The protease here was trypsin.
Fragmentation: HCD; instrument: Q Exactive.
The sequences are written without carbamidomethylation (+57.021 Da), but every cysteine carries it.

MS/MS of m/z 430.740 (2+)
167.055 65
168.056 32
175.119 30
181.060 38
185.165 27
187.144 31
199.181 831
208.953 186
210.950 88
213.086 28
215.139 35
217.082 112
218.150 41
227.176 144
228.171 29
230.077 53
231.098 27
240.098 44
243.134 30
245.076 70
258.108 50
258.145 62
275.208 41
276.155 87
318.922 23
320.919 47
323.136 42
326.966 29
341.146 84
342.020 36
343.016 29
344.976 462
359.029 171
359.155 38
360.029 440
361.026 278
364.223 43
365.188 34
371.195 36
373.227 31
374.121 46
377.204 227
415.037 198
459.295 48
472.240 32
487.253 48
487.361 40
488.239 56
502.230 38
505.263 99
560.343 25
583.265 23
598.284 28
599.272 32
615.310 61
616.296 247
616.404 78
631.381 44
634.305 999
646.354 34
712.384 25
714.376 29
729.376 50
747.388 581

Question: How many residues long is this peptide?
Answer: Residues: 7.

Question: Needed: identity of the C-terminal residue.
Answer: Lysine, symbol K.

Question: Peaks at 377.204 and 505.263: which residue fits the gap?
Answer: Delta = 128.059; match: glutamine (Q) (residue mass 128.059).

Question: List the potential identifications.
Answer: IIEQTEK (very strong, 99%)

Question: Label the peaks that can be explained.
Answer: 199.181 [a2], 213.086 [TE-H2O internal], 215.139 [IE-CO internal], 227.176 [b2], 231.098 [TE internal], 240.098 [EQ-H2O internal], 243.134 [IE internal], 258.108 [EQ internal], 258.145 [y2-H2O], 276.155 [y2], 341.146 [EQT-H2O internal], 359.155 [EQT internal], 371.195 [IEQ internal], 377.204 [y3], 472.240 [IEQT internal], 487.253 [y4-H2O], 488.239 [y4-NH3], 505.263 [y4], 616.296 [y5-H2O], 634.305 [y5], 729.376 [y6-H2O], 747.388 [y6]

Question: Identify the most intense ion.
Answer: m/z 634.305 = y5; the last 5 residues (EQTEK), charge 1+.